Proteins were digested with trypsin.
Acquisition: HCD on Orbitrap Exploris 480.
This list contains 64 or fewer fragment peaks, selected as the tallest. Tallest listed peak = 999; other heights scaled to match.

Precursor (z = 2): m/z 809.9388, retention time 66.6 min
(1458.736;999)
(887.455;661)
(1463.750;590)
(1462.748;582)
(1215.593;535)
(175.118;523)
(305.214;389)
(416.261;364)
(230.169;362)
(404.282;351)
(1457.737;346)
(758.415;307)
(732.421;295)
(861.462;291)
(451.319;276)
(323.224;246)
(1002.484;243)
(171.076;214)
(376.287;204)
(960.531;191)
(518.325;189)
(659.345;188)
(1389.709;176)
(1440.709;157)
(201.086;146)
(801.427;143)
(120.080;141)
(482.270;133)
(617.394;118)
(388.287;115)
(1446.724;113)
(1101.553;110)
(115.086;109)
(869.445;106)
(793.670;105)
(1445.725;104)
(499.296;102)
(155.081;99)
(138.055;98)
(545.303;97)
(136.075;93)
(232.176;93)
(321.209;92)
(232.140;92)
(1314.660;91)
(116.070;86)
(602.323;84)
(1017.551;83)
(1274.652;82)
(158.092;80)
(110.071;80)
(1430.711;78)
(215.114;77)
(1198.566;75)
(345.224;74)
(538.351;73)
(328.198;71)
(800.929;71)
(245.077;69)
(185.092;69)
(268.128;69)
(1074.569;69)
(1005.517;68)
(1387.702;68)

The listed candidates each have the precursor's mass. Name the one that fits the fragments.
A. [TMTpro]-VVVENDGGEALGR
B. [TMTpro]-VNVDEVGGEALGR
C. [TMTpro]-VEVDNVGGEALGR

B fits best.

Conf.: near certain
Marked peaks:
  175.118 y1+
  232.140 y2+
  345.224 y3+
  416.261 y4+
  545.303 y5+
  602.323 y6+
  659.345 y7+
  758.415 y8+
  887.455 y9+
  1002.484 y10+
  1101.553 y11+
  1215.593 y12+
  404.282 b1+
  518.325 b2+
  617.394 b3+
  732.421 b4+
  861.462 b5+
  960.531 b6+
  1017.551 b7+
  1074.569 b8+
  1274.652 b10+
  158.092 y1-NH3+
  215.114 y2-NH3+
  328.198 y3-NH3+
  869.445 y9-H2O+
  1198.566 y12-NH3+
  376.287 a1+
  800.929 p-H2O++
  801.427 p-NH3++
  201.086 internal EA
  245.077 internal DE
  305.214 intact tag